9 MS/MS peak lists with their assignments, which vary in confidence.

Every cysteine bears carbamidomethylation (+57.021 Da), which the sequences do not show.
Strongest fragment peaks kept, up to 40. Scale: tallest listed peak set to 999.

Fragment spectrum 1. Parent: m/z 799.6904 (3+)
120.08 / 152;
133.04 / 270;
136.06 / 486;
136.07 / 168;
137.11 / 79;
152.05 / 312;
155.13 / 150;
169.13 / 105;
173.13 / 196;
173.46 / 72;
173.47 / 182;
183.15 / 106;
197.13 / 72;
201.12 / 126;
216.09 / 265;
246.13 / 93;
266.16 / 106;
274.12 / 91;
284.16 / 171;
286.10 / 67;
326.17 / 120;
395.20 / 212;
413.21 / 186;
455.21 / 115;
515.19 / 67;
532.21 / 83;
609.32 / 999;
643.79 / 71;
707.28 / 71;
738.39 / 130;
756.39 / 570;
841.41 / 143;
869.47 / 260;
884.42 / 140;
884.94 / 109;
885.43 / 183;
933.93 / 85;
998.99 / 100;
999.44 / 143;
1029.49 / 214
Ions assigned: y1 at 155.13 | y2 at 284.16 | y3 at 413.21 | y5 at 609.32 | y6 at 756.39 | y7 at 869.47 | y8 at 1029.49 | b5 at 532.21 | b8 at 884.42 | b9 at 999.44 | y1-H2O at 137.11 | y2-H2O at 266.16 | y3-H2O at 395.20 | y6-H2O at 738.39 | b5-NH3 at 515.19 | int(PV-CO) at 169.13 | int(LS-CO) at 173.13 | int(PV) at 197.13 | int(LS) at 201.12 | int(CL-CO) at 246.13 | int(CL) at 274.12 | int(PVE) at 326.17 | imm. F at 120.08 | imm. C(cam) at 133.04
Suggested sequence: GSCNLSR[Label:13C(6)15N(4)]VDS[Phospho]TTCLFPVEEK[Label:13C(6)15N(2)]
P(correct): 60%
Also possible: GSCNLSR[Label:13C(6)15N(4)]VDST[Phospho]TCLFPVEEK[Label:13C(6)15N(2)] - 20%; GSCNLSR[Label:13C(6)15N(4)]VDSTT[Phospho]CLFPVEEK[Label:13C(6)15N(2)] - 10%; GSCNLS[Phospho]R[Label:13C(6)15N(4)]VDSTTCLFPVEEK[Label:13C(6)15N(2)] - 5%
Observed mass: 2396.049 Da

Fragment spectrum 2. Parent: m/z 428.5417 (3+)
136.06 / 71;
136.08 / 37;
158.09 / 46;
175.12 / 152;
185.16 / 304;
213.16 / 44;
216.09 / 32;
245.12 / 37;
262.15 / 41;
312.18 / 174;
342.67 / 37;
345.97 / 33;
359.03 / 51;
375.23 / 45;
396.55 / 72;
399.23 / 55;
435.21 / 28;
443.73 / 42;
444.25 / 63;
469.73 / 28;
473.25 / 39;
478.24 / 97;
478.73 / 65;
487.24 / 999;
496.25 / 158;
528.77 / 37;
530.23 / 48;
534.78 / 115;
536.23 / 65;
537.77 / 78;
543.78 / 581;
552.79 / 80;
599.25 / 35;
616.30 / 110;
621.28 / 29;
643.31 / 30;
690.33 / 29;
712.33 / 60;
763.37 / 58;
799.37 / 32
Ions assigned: y1 at 175.12 | y2 at 262.15 | y3 at 375.23 | y9^2 at 536.23 | b2 at 213.16 | y1-NH3 at 158.09 | y2-NH3 at 245.12 | y4-H3PO4 at 444.25 | y6-H3PO4 at 616.30 | y8-H3PO4^2 at 443.73 | y9-H3PO4^2 at 487.24 | y10-H3PO4^2 at 543.78 | a2 at 185.16
Suggested sequence: VLSNRGDS[Phospho]LSR
P(correct): 98%
Precursor mass error: +0.1 ppm | Observed mass: 1282.603 Da

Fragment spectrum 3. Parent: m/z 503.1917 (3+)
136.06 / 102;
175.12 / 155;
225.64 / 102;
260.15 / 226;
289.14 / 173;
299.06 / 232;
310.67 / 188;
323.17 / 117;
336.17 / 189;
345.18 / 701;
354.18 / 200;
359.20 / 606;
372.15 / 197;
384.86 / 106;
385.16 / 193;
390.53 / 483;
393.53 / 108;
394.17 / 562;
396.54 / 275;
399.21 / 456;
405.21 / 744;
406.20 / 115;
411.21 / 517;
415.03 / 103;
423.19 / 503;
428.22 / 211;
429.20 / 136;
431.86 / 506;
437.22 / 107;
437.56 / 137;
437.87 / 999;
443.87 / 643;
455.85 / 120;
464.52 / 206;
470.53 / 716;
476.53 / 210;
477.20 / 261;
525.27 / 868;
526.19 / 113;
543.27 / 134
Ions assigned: y1 at 175.12 | y3 at 359.20 | y4 at 526.19 | b3^2 at 225.64 | y4-H3PO4 at 428.22 | y5-H3PO4 at 525.27 | b4-H3PO4^2 at 260.15 | b5-H3PO4^2 at 310.67 | b6-H3PO4^2 at 394.17 | parent-H3PO4^3 at 470.53
Suggested sequence: RHRS[Phospho]TS[Phospho]PS[Phospho]PSR
P(correct): 75%
Also possible: RHRST[Phospho]S[Phospho]PS[Phospho]PSR - 15%
Observed mass: 1506.553 Da

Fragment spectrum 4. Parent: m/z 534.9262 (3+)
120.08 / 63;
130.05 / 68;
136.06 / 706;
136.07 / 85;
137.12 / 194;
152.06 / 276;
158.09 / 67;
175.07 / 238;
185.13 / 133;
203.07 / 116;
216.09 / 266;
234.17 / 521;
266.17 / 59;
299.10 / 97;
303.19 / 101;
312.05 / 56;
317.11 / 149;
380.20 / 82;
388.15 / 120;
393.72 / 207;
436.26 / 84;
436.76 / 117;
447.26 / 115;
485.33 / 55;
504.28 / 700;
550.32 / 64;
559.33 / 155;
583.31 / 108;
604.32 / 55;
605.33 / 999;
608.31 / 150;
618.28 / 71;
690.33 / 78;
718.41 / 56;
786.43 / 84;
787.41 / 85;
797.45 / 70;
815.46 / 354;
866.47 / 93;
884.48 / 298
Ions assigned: y1 at 185.13 | y3 at 447.26 | y4 at 504.28 | y5 at 605.33 | y6 at 718.41 | y7 at 815.46 | y10^2 at 608.31 | b2 at 203.07 | b3 at 317.11 | b4 at 388.15 | y7-H2O at 797.45 | y8-H3PO4 at 884.48 | y10-H3PO4^2 at 559.33 | b3-H2O at 299.10 | b7-H3PO4 at 690.33 | a2 at 175.07 | int(PK[Label:13C(6)15N(2)]) at 234.17 | imm. Y at 136.07
Suggested sequence: DSNAPK[Label:13C(6)15N(2)]S[Phospho]PLTGYVR[Label:13C(6)15N(4)]
P(correct): 99%
Precursor mass error: -0.1 ppm | Observed mass: 1601.757 Da

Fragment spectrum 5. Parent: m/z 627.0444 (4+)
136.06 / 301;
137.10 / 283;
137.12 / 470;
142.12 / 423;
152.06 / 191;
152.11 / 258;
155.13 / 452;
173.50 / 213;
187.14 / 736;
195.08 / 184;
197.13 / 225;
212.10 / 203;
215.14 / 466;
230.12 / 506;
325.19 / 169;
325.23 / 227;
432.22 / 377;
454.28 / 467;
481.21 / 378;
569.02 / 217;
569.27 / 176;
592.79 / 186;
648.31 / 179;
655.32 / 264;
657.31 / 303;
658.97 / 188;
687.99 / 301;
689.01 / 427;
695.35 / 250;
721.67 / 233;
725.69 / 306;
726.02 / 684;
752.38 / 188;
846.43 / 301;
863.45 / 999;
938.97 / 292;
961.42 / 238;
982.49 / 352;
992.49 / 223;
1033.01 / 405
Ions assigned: y1 at 155.13 | y3 at 325.23 | y4 at 454.28 | y9 at 961.42 | y9^2 at 481.21 | y18^3 at 658.97 | y19^3 at 687.99 | y20^3 at 721.67 | b2 at 215.14 | y1-H2O at 137.12 | y7-H3PO4 at 695.35 | y9-H3PO4 at 863.45 | y9-H3PO4^2 at 432.22 | y10-H3PO4 at 992.49 | y16-H3PO4^2 at 846.43 | y18-H3PO4^2 at 938.97 | y19-H3PO4^2 at 982.49 | y20-H3PO4^2 at 1033.01 | b2-H2O at 197.13 | b3-H2O at 325.19 | a2 at 187.14 | int(TQ-H2O) at 212.10 | int(TQ) at 230.12
Suggested sequence: LTQTSGQSTHTHK[Label:13C(6)15N(2)]EPAS[Phospho]GDEGIK[Label:13C(6)15N(2)]
P(correct): 99%
Precursor mass error: -1.2 ppm | Observed mass: 2504.148 Da

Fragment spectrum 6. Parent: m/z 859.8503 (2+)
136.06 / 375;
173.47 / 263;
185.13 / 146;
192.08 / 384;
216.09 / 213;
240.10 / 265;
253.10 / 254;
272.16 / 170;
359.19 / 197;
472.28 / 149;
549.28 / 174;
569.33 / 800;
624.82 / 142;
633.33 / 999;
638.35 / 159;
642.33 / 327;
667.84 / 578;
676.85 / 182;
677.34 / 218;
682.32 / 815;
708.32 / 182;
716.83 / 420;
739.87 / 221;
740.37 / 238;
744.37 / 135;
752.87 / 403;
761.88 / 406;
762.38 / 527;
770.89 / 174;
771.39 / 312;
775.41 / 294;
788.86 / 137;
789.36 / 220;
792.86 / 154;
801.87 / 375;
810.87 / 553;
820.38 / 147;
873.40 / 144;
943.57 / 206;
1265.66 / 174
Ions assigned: y1 at 185.13 | y2 at 272.16 | y3 at 359.19 | y4 at 472.28 | y5 at 569.33 | y7 at 873.40 | y12^2 at 682.32 | y6-H3PO4 at 638.35 | y7-H3PO4 at 775.41 | y10-H3PO4^2 at 549.28 | y12-H3PO4 at 1265.66 | y12-H3PO4^2 at 633.33 | y13-H3PO4^2 at 716.83 | parent-H3PO4^2 at 810.87
Suggested sequence: STS[Phospho]PAGQHHS[Phospho]PISSR[Label:13C(6)15N(4)]
P(correct): 60%
Also possible: S[Phospho]TSPAGQHHS[Phospho]PISSR[Label:13C(6)15N(4)] - 30%; ST[Phospho]SPAGQHHS[Phospho]PISSR[Label:13C(6)15N(4)] - 5%
Observed mass: 1717.686 Da

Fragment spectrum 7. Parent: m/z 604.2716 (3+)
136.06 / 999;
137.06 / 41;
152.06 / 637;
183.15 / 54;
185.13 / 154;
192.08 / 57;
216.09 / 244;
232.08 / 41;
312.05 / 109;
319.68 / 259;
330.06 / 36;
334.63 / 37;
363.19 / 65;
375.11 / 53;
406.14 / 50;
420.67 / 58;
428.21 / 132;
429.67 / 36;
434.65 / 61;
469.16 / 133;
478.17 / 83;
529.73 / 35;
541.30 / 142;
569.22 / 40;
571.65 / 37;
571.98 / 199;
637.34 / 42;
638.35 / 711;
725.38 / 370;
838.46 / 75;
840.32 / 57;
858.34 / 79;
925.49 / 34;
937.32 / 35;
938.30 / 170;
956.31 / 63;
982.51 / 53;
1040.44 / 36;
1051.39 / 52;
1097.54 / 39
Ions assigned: y1 at 185.13 | y3 at 428.21 | y4 at 541.30 | y5 at 638.35 | y5^2 at 319.68 | y6 at 725.38 | y6^2 at 363.19 | y7 at 838.46 | y8 at 925.49 | y9 at 982.51 | y10 at 1097.54 | b3-H2O at 375.11 | b7-H2O^2 at 406.14 | b8-H2O^2 at 434.65 | b9-NH3 at 956.31 | b9-H2O^2 at 478.17
Suggested sequence: QPS[Phospho]PSHDGSLSPLQDR[Label:13C(6)15N(4)]
P(correct): 90%
Also possible: QPSPS[Phospho]HDGSLSPLQDR[Label:13C(6)15N(4)] - 5%
Precursor mass error: +0.4 ppm | Observed mass: 1809.793 Da

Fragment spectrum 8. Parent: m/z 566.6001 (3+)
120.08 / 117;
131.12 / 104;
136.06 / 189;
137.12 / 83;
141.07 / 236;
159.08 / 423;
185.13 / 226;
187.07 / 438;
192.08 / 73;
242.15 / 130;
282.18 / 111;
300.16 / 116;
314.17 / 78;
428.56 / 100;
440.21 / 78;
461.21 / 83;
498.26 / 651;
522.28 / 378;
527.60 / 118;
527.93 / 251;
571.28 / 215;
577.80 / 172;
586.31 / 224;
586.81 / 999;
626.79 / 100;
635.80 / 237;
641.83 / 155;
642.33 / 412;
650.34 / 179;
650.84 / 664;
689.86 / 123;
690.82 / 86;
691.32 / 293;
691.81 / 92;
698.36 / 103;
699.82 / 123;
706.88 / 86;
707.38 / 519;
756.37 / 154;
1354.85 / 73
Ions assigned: y1 at 185.13 | y2 at 314.17 | y4 at 498.26 | y9^2 at 571.28 | y10^2 at 635.80 | y11^2 at 699.82 | y12^2 at 756.37 | b2 at 187.07 | b3 at 300.16 | y9-H3PO4^2 at 522.28 | y10-H3PO4^2 at 586.81 | y10-H2O^2 at 626.79 | y11-H3PO4^2 at 650.84 | y11-H2O^2 at 690.82 | y11-NH3^2 at 691.32 | y12-H3PO4^2 at 707.38 | b8-H2O^2 at 440.21 | a2 at 159.08 | int(LQ) at 242.15 | y11-NH3^2+i at 691.81
Suggested sequence: GELQESSR[Label:13C(6)15N(4)]K[Label:13C(6)15N(2)]S[Phospho]PSER[Label:13C(6)15N(4)]
P(correct): 75%
Also possible: GELQES[Phospho]SR[Label:13C(6)15N(4)]K[Label:13C(6)15N(2)]SPSER[Label:13C(6)15N(4)] - 10%; GELQESS[Phospho]R[Label:13C(6)15N(4)]K[Label:13C(6)15N(2)]SPSER[Label:13C(6)15N(4)] - 10%
Observed mass: 1696.778 Da

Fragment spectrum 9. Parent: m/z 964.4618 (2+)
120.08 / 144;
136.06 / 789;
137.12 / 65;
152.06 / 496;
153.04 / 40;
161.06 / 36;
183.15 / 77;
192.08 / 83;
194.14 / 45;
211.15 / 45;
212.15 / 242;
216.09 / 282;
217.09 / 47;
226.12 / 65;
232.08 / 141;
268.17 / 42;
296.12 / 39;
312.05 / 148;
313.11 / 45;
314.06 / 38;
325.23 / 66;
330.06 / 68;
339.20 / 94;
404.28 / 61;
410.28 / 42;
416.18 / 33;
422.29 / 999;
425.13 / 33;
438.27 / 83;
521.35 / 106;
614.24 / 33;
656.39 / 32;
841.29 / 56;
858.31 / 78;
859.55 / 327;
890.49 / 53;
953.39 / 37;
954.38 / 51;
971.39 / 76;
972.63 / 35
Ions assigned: y2 at 212.15 | y3 at 325.23 | y4 at 422.29 | y5 at 521.35 | y8 at 859.55 | y9 at 972.63 | b4 at 416.18 | y1-H2O at 137.12 | y2-H2O at 194.14 | y4-H2O at 404.28 | b6-H3PO4 at 614.24 | b8-H3PO4 at 858.31 | b9-H3PO4 at 971.39 | int(PIG) at 268.17 | int(IPQ) at 339.20 | int(PQLV) at 438.27
Suggested sequence: ATNES[Phospho]EDEIPQLVPIGK[Label:13C(6)15N(2)]
P(correct): 98%
Precursor mass error: +1.2 ppm | Observed mass: 1926.909 Da

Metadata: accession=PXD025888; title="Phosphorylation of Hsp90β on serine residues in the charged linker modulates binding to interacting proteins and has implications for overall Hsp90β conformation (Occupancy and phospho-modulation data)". Species sampled: Homo sapiens. Acquired on Orbitrap Fusion.